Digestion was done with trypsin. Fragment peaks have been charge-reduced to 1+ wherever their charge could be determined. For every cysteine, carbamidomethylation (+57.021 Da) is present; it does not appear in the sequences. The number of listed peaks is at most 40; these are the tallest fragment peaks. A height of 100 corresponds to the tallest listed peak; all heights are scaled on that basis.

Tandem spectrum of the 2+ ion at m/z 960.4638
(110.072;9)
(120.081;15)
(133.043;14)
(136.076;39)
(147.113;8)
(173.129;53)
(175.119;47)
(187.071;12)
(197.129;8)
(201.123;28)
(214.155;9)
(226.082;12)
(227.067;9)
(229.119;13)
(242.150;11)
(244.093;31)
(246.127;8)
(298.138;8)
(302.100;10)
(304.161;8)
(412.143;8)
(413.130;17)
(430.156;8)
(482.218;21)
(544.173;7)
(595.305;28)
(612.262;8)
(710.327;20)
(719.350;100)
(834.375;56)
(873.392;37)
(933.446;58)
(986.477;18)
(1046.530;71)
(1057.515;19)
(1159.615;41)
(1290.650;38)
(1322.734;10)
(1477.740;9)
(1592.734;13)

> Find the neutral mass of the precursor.
By the relation M = (m/z − 1.00728) × 2, M is 1918.913 Da.

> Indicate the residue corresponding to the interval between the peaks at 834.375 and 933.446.
For a gap of 99.071, the match is valine (V), with residue mass 99.068.

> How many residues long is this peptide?
Peptide length = 17 residues.

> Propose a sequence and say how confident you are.
SIQDGEMLLVDGMNLER, confident, 99%

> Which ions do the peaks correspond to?
175.119 -> y1 +R, 304.161 -> y2 +E, 719.350 -> y6, 834.375 -> y7 +D, 933.446 -> y8 +V, 1046.530 -> y9 +L, 1159.615 -> y10 +L, 1290.650 -> y11 +M, 201.123 -> b2 +SI, 612.262 -> b6-H2O, 173.129 -> a2, 187.071 -> internal GE, 214.155 -> internal IQ-CO, 242.150 -> internal IQ, 244.093 -> internal QD, 302.100 -> internal DGE, 430.156 -> internal QDGE

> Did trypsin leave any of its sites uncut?
The peptide contains none.

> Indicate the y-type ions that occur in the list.
y1, y2, y6, y7, y8, y9, y10 and y11.

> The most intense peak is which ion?
m/z 719.350 is assigned as y6, that is, the last 6 residues (GMNLER), charge 1+.